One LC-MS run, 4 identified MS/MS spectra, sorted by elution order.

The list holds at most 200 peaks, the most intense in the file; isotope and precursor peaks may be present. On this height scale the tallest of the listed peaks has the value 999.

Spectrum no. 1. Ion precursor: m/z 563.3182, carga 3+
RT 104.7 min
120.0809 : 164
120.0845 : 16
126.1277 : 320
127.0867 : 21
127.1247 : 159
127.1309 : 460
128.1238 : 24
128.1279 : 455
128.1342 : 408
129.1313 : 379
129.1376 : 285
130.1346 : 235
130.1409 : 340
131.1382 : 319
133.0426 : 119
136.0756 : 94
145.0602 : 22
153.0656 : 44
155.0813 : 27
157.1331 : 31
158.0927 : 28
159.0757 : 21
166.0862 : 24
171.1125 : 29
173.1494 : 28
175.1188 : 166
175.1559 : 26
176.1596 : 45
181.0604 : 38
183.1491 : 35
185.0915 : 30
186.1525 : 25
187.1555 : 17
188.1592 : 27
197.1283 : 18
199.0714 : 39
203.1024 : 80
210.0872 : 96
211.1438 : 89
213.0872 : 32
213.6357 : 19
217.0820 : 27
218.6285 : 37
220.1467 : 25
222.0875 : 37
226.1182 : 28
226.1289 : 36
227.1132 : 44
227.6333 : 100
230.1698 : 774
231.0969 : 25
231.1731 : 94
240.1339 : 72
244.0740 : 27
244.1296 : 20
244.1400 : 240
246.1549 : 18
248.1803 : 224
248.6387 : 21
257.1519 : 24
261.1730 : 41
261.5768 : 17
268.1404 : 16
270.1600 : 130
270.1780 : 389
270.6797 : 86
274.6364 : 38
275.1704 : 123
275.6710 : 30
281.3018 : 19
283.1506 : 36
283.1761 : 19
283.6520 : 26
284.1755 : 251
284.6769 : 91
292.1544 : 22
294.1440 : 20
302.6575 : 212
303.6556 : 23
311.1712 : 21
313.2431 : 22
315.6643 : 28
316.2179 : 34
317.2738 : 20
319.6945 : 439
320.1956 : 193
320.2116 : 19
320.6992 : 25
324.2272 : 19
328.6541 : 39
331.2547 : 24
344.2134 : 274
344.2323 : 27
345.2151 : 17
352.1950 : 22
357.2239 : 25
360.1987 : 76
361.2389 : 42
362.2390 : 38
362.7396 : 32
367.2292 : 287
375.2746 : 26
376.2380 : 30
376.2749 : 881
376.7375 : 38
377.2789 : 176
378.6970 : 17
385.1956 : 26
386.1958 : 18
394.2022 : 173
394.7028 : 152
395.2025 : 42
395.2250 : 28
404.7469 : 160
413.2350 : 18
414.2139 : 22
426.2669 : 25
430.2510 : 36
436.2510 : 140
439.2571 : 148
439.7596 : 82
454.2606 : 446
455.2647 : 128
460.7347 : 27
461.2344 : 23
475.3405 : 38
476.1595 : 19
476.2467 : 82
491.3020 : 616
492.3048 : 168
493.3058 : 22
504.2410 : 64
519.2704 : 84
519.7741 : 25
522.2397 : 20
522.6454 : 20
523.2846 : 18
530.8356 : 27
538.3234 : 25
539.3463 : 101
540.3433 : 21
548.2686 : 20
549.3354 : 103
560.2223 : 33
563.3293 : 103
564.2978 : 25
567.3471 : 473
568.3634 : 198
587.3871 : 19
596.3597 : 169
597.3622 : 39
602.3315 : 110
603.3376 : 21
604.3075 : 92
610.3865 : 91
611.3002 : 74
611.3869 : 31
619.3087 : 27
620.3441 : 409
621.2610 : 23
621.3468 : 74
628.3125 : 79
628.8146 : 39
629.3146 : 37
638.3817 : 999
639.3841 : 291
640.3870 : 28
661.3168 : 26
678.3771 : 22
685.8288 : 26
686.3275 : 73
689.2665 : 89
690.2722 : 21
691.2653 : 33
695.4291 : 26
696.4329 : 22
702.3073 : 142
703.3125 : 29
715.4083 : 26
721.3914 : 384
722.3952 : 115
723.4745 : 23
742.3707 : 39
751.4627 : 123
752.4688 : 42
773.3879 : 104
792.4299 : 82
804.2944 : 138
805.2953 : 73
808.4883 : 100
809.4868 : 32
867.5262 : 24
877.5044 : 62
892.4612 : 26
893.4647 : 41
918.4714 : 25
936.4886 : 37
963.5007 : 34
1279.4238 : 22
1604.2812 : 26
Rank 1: [TMT6plex]-HSLALGSATEDK[TMT6plex] via the M+1 peak
Confidence: very high
Lower-ranked matches: -
What each peak is:
reporter 126.1277
reporter 127.1247
reporter 127.1309
reporter 128.1238
reporter 128.1279
reporter 128.1342
reporter 129.1313
reporter 129.1376
reporter 130.1346
reporter 130.1409
reporter 131.1382
int GS 145.0602
int SA 159.0757
int LG 171.1125
int TE-CO 203.1024
int TE-H2O 213.0872
b2-H2O++ 218.6285
b2++ 227.6333
intact tag 230.1698
int TE 231.0969
intact tag iso1 231.1731
y2++ 246.1549
b3-H2O++ 275.1704
b3-H2O++ iso1 275.6710
b3++ 284.1755
b3++ iso1 284.6769
b4++ 319.6945
b4++ iso1 320.1956
b4++ iso2 320.6992
y4-H2O++ 352.1950
b1 367.2292
b5++ 376.2380
y1 376.2749
b5++ iso1 376.7375
y1 iso1 377.2789
b6++ 404.7469
a2 426.2669
b2-H2O 436.2510
b7-H2O++ 439.2571
b7-H2O++ iso1 439.7596
b2 454.2606
b2 iso1 455.2647
y2 491.3020
y2 iso1 492.3048
y2 iso2 493.3058
a3 539.3463
b3-H2O 549.3354
b3 567.3471
y3-H2O 602.3315
y3-H2O iso1 603.3376
a4 610.3865
a4 iso1 611.3869
y3 620.3441
y3 iso1 621.3468
b4 638.3817
b4 iso1 639.3841
b4 iso2 640.3870
y4 721.3914
y4 iso1 722.3952
a5 723.4745
b5 751.4627
b5 iso1 752.4688
y5 792.4299
b6 808.4883
b6 iso1 809.4868
b7-H2O 877.5044
y7-H2O 918.4714
y7 936.4886

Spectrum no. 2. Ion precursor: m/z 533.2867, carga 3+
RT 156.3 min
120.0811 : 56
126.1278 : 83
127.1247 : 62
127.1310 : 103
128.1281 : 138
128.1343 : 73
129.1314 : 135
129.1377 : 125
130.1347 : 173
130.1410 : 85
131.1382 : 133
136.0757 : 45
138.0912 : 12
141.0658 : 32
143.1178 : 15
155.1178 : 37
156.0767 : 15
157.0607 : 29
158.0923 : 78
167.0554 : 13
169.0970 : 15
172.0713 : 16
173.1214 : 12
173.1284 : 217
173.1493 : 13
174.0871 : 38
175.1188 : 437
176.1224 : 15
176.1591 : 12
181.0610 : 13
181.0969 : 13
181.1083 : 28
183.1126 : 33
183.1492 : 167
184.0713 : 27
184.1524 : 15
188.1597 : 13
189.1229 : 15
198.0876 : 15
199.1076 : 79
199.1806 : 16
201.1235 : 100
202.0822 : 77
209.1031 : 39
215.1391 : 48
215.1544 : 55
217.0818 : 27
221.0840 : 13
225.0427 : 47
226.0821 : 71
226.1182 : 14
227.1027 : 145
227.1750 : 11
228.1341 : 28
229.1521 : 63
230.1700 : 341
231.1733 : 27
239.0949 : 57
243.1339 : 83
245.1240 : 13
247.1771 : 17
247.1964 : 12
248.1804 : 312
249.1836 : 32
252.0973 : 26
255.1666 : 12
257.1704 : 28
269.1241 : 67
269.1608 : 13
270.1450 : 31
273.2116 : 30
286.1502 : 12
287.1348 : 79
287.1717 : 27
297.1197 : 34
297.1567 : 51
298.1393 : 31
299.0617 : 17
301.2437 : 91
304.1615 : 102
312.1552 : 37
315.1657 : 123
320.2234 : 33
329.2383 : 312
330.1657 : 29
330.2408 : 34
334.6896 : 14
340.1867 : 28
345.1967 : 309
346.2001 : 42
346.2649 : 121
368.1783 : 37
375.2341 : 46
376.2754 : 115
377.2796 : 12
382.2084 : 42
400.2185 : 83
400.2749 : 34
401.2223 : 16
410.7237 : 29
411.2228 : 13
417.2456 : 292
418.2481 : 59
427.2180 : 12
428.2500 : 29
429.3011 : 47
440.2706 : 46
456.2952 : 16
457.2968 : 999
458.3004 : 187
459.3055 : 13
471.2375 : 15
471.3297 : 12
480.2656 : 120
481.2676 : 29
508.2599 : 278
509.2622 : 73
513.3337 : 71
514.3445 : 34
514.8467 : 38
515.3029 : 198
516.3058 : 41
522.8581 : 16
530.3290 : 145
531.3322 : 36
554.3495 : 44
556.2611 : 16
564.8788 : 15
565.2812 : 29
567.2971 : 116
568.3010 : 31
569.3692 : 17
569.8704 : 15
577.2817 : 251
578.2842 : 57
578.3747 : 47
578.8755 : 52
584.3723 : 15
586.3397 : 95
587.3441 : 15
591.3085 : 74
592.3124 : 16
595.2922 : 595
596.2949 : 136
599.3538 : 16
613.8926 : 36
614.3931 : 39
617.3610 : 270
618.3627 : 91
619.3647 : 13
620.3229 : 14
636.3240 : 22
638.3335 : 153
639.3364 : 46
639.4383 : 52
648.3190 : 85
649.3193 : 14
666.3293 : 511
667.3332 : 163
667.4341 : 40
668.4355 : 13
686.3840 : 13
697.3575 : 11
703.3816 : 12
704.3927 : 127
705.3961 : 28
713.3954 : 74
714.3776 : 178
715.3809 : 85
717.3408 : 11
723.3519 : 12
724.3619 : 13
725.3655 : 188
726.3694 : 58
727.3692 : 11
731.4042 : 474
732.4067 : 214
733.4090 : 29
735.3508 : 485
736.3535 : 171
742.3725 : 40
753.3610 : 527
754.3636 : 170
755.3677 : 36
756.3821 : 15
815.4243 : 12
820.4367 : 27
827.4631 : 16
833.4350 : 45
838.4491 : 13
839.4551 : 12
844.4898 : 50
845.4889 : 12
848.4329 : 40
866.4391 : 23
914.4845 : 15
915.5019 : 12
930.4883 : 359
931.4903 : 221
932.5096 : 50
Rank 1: [TMT6plex]-DYSASINSLLER via the M+1 peak
Confidence: very high
Lower-ranked matches: -
What each peak is:
reporter 126.1278
reporter 127.1247
reporter 127.1310
reporter 128.1281
reporter 128.1343
reporter 129.1314
reporter 129.1377
reporter 130.1347
reporter 130.1410
reporter 131.1382
Y immonium 136.0757
y1-NH3 158.0923
int SI-CO 173.1284
int NS-CO 174.0871
y1 175.1188
y1 iso1 176.1224
int SI-H2O 183.1126
int NS-H2O 184.0713
int LL-CO 199.1806
int SI 201.1235
int NS 202.0822
int LE-CO 215.1391
int LL 227.1750
int IN 228.1341
intact tag 230.1700
intact tag iso1 231.1733
int LE 243.1339
y2-H2O 286.1502
y2-NH3 287.1348
int SIN-H2O 297.1567
y2 304.1615
int SIN 315.1657
b1 345.1967
b1 iso1 346.2001
y3-NH3 400.2185
y3-NH3 iso1 401.2223
y3 417.2456
y3 iso1 418.2481
int INSL 428.2500
a2 480.2656
a2 iso1 481.2676
b2 508.2599
b2 iso1 509.2622
y4 530.3290
y4 iso1 531.3322
a3 567.2971
a3 iso1 568.3010
b3-H2O 577.2817
b3-H2O iso1 578.2842
b3 595.2922
b3 iso1 596.2949
y5-H2O 599.3538
y5 617.3610
y5 iso1 618.3627
y5 iso2 619.3647
a4 638.3335
a4 iso1 639.3364
b4-H2O 648.3190
b4-H2O iso1 649.3193
b4 666.3293
b4 iso1 667.3332
y6-H2O 713.3954
y6-NH3 714.3776
y6-NH3 iso1 715.3809
a5 725.3655
a5 iso1 726.3694
a5 iso2 727.3692
y6 731.4042
y6 iso1 732.4067
y6 iso2 733.4090
b5-H2O 735.3508
b5-H2O iso1 736.3535
b5 753.3610
b5 iso1 754.3636
b5 iso2 755.3677
y7-NH3 827.4631
a6 838.4491
a6 iso1 839.4551
y7 844.4898
y7 iso1 845.4889
b6-H2O 848.4329
b6 866.4391

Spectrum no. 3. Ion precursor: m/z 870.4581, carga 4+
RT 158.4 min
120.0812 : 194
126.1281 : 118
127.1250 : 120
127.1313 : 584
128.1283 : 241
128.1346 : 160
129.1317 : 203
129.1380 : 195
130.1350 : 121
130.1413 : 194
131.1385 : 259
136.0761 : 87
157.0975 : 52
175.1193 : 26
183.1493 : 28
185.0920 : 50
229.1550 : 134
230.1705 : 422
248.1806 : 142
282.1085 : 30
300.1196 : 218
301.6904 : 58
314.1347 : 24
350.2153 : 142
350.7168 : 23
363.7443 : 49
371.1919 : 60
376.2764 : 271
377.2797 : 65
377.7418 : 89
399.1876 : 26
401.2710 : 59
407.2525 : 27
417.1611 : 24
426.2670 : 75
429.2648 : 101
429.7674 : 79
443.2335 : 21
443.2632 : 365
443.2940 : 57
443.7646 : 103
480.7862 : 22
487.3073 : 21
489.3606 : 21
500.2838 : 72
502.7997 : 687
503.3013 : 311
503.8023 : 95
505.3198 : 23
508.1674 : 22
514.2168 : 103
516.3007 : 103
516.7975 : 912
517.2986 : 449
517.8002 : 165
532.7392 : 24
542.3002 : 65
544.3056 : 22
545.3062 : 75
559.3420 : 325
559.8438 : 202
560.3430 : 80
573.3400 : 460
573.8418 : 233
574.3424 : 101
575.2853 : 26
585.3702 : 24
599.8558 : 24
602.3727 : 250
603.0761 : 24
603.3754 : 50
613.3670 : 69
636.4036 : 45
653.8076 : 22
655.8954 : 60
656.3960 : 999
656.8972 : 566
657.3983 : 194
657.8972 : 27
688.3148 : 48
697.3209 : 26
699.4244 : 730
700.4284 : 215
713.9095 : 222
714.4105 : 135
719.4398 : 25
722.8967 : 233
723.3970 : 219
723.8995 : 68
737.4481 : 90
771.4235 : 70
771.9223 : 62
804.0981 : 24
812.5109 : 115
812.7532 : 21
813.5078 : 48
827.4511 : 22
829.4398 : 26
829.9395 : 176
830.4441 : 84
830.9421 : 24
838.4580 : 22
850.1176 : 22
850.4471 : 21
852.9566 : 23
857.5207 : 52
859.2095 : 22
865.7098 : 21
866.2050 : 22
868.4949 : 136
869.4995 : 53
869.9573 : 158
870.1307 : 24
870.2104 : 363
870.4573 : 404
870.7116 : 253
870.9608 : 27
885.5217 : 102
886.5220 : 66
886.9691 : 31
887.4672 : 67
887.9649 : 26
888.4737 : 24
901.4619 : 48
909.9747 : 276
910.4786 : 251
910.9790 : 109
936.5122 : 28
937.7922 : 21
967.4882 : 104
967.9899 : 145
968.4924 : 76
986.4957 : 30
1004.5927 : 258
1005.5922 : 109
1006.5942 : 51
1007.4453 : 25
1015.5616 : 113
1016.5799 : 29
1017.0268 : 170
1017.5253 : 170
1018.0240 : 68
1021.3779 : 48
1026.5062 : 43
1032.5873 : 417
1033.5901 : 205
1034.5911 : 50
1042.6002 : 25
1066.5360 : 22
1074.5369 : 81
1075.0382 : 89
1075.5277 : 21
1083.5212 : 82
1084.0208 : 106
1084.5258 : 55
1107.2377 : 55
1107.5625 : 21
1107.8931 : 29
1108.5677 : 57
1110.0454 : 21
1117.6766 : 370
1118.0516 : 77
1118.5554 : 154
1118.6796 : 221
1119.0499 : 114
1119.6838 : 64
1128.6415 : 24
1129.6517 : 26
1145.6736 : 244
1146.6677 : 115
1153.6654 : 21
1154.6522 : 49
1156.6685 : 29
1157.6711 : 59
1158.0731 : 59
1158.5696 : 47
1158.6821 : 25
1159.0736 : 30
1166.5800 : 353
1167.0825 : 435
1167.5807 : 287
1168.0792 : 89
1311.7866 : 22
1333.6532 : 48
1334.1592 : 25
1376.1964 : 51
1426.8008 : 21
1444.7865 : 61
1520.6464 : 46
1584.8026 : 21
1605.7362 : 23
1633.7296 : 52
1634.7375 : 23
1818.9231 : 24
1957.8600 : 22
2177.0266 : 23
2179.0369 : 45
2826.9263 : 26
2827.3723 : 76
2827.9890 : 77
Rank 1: [TMT6plex]-GRPITMFIPSDVDNYDDIRTELPPEK[TMT6plex] via the M+2 peak
Confidence: very high
Lower-ranked matches: -
What each peak is:
F immonium 120.0812
reporter 126.1281
reporter 127.1250
reporter 127.1313
reporter 128.1283
reporter 128.1346
reporter 129.1317
reporter 129.1380
reporter 130.1350
reporter 130.1413
reporter 131.1385
Y immonium 136.0761
int PS-CO 157.0975
int PS 185.0920
intact tag 230.1705
int PSD-H2O 282.1085
int PSD 300.1196
y3++ 301.6904
y4++ 350.2153
y4++ iso1 350.7168
y1 376.2764
y1 iso1 377.2797
b5++ 377.7418
int PSDV 399.1876
int SDVD 417.1611
b2-NH3 426.2670
int PITM 443.2335
b6++ 443.2632
b2 443.2940
b6++ iso1 443.7646
y2-H2O 487.3073
int IRTE 500.2838
y2 505.3198
int DNYD 508.1674
int PSDVD 514.2168
b7++ 516.7975
b7++ iso1 517.2986
b7++ iso2 517.8002
b8++ 573.3400
b8++ iso1 573.8418
b8++ iso2 574.3424
y8++ 599.8558
y3 602.3727
y3 iso1 603.3754
b4-NH3 636.4036
y9++ 656.3960
y9++ iso1 656.8972
y9++ iso2 657.3983
y9++ iso3 657.8972
y4 699.4244
y4 iso1 700.4284
y10++ 713.9095
y10++ iso1 714.4105
b11++ 722.8967
b11++ iso1 723.3970
b11++ iso2 723.8995
b5-NH3 737.4481
y11++ 771.4235
y11++ iso1 771.9223
y5 812.5109
y5 iso1 813.5078
b13++ 829.9395
b13++ iso1 830.4441
b13++ iso2 830.9421
y12++ 852.9566
a6 857.5207
p-NH3++++ 865.7098
b6-NH3 868.4949
b6-NH3 iso1 869.4995
p++++ 869.9573
p++++ iso1 870.2104
p++++ iso2 870.4573
p++++ iso3 870.7116
b6 885.5217
b6 iso1 886.5220
b14++ 886.9691
b14++ iso1 887.4672
b14++ iso2 887.9649
b14++ iso3 888.4737
y13-NH3++ 901.4619
y13++ 909.9747
y13++ iso1 910.4786
y13++ iso2 910.9790
y14++ 967.4882
y14++ iso1 967.9899
y14++ iso2 968.4924
a7 1004.5927
a7 iso1 1005.5922
a7 iso2 1006.5942
b7-NH3 1015.5616
y15++ 1017.0268
y15++ iso1 1017.5253
y15++ iso2 1018.0240
b7 1032.5873
b7 iso1 1033.5901
b7 iso2 1034.5911
y7 1042.6002
y16++ 1074.5369
y16++ iso1 1075.0382
b17++ 1083.5212
b17++ iso1 1084.0208
b17++ iso2 1084.5258
a8 1117.6766
y17++ 1118.0516
y17++ iso1 1118.5554
a8 iso1 1118.6796
y17++ iso2 1119.0499
a8 iso2 1119.6838
b8-NH3 1128.6415
b8-NH3 iso1 1129.6517
b8 1145.6736
b8 iso1 1146.6677
y18-NH3++ 1158.0731
y18-NH3++ iso1 1158.5696
y18-NH3++ iso2 1159.0736
y18++ 1166.5800
y18++ iso1 1167.0825
y18++ iso2 1167.5807
y18++ iso3 1168.0792
y9 1311.7866
y10 1426.8008
b11 1444.7865

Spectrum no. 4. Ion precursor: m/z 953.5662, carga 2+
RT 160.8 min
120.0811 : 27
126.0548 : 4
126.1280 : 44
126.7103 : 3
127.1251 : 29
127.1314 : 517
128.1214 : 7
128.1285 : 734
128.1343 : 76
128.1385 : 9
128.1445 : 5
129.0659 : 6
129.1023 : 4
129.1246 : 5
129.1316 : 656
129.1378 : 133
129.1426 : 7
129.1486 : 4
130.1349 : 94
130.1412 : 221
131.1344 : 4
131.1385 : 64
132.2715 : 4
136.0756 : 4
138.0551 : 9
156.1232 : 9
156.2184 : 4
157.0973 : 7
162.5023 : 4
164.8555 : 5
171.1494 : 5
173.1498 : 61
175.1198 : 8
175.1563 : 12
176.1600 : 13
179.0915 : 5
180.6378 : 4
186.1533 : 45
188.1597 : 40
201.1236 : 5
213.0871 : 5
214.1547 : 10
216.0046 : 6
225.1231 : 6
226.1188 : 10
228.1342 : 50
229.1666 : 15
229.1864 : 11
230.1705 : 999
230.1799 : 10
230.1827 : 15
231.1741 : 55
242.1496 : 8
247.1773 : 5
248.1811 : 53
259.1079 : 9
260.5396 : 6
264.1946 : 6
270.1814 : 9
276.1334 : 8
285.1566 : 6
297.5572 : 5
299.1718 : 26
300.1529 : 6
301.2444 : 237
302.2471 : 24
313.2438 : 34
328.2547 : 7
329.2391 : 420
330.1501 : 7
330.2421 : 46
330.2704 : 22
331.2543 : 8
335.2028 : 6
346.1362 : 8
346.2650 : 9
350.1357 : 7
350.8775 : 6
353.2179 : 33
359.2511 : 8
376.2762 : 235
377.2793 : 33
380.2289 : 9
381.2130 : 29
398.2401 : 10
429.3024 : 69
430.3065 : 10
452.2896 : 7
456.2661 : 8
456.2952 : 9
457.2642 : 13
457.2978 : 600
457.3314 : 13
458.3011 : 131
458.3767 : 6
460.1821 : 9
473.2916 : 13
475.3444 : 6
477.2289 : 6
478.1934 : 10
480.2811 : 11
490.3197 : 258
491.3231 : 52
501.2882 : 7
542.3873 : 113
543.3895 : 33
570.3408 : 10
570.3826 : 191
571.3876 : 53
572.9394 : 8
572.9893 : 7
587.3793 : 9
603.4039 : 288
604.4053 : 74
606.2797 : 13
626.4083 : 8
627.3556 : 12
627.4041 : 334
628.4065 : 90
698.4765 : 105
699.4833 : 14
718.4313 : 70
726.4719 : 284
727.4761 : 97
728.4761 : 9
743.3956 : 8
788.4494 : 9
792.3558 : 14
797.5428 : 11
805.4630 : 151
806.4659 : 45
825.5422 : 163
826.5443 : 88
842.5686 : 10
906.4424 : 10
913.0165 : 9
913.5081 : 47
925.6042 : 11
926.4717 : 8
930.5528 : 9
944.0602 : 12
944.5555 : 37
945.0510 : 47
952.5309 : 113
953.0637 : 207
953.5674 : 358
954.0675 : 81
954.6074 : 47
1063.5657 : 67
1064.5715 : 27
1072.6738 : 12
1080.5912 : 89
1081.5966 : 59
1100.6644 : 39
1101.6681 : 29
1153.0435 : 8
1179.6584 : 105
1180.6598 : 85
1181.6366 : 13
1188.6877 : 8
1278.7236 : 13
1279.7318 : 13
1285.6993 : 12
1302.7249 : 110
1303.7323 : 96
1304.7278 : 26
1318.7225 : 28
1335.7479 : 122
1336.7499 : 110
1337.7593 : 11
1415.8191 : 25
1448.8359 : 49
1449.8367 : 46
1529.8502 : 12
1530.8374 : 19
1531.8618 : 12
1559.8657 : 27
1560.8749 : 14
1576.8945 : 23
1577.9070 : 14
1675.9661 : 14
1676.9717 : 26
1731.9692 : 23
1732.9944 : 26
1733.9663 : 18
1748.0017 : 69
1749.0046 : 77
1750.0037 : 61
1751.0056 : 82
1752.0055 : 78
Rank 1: [TMT6plex]-VQIGVVQFSDINK[TMT6plex] via the M+1 peak
Confidence: very high
Lower-ranked matches: -
What each peak is:
F immonium 120.0811
reporter 126.1280
reporter 127.1251
reporter 127.1314
reporter 128.1214
reporter 128.1285
reporter 128.1343
reporter 128.1385
int GV-CO 129.1023
reporter 129.1246
reporter 129.1316
reporter 129.1378
reporter 129.1426
reporter 130.1349
reporter 130.1412
reporter 131.1344
reporter 131.1385
int GV 157.0973
int QI-CO 214.1547
int VQ 228.1342
intact tag 230.1705
intact tag iso1 231.1741
int QI 242.1496
int IGV 270.1814
int QF 276.1334
int QIG 299.1718
a1 301.2444
a1 iso1 302.2471
b1 329.2391
b1 iso1 330.2421
int FSD 350.1357
y1-NH3 359.2511
y1 376.2762
y1 iso1 377.2793
int QIGV 398.2401
a2 429.3024
a2 iso1 430.3065
b2 457.2978
b2 iso1 458.3011
y2-NH3 473.2916
int QFSD 478.1934
y2 490.3197
y2 iso1 491.3231
a3 542.3873
a3 iso1 543.3895
b3 570.3826
b3 iso1 571.3876
y3 603.4039
y3 iso1 604.4053
b4 627.4041
b4 iso1 628.4065
a5 698.4765
a5 iso1 699.4833
y4 718.4313
b5 726.4719
b5 iso1 727.4761
b5 iso2 728.4761
a6 797.5428
y5 805.4630
y5 iso1 806.4659
b6 825.5422
b6 iso1 826.5443
p-H2O++ 944.0602
p-NH3++ 944.5555
p-NH3++ iso1 945.0510
p++ 953.0637
p++ iso1 953.5674
p++ iso2 954.0675
y7-NH3 1063.5657
y7-NH3 iso1 1064.5715
a8 1072.6738
y7 1080.5912
y7 iso1 1081.5966
b8 1100.6644
b8 iso1 1101.6681
y8 1179.6584
y8 iso1 1180.6598
y9 1278.7236
y9 iso1 1279.7318
b10-NH3 1285.6993
b10 1302.7249
b10 iso1 1303.7323
b10 iso2 1304.7278
y10-NH3 1318.7225
y10 1335.7479
y10 iso1 1336.7499
y10 iso2 1337.7593
b11 1415.8191
y11 1448.8359
y11 iso1 1449.8367
b12 1529.8502
y12-NH3 1559.8657
y12-NH3 iso1 1560.8749
y12 1576.8945
y12 iso1 1577.9070

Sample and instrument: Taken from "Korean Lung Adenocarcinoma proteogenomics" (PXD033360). The material is from Homo sapiens. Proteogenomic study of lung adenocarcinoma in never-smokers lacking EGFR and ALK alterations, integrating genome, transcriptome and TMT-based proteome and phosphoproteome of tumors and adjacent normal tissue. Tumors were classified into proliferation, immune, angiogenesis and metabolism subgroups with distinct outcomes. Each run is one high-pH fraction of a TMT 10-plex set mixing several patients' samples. Conditions of this sample: material: lung tissue; clinical group: never-smoker lung adenocarcinoma without EGFR or ALK alteration; extract: tryptic peptides, high-pH reversed-phase fraction, global proteome; fraction: 16. Enzyme: trypsin. The instrument was Q Exactive, and the fragmentation method was HCD.